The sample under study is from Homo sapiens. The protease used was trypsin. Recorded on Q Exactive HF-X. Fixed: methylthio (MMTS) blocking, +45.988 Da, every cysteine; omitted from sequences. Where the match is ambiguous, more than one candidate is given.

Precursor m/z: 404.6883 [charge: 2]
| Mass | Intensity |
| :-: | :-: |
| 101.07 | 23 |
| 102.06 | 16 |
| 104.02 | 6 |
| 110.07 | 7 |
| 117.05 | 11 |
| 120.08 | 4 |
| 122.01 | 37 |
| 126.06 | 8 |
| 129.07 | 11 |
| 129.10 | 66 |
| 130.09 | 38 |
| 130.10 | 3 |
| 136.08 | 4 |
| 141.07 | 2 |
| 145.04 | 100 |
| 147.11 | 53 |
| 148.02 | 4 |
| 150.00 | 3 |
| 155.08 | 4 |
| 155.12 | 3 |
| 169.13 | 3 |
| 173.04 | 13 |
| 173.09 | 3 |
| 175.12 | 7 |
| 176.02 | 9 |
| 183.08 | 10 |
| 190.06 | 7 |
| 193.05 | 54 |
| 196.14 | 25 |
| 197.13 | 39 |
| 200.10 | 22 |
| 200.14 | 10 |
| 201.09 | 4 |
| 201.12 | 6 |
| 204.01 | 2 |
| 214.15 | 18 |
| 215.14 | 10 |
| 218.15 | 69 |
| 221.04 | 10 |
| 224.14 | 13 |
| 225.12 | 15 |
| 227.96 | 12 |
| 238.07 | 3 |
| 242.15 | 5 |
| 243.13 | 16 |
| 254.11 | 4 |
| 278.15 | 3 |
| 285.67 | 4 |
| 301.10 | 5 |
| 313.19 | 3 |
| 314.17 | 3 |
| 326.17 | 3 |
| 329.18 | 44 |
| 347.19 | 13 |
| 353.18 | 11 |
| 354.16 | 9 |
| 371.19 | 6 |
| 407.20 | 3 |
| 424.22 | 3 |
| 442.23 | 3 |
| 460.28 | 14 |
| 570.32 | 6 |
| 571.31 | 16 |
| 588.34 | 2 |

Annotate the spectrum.
147.11 y1+ +K, 218.15 y2+ +A, 347.19 y3+ +E, 460.28 y4+ +I, 588.34 y5+ +Q, 221.04 b2+ +CA, 129.10 y1-H2O+, 130.09 y1-NH3+, 200.14 y2-H2O+, 201.12 y2-NH3+, 329.18 y3-H2O+, 570.32 y5-H2O+, 571.31 y5-NH3+, 285.67 y5-H2O++, 122.01 a1+, 193.05 a2+, 313.19 int AQI, 314.17 int IEA, 353.18 int QIE-H2O, 371.19 int QIE, 442.23 int AQIE, 101.07 Q immonium, 102.06 E immonium

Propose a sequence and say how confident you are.
CAQIEAK
Confidence: high

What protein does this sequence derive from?
Nucleosome assembly protein 1-like 1 (NAP1L1, P55209), residues 88 to 94.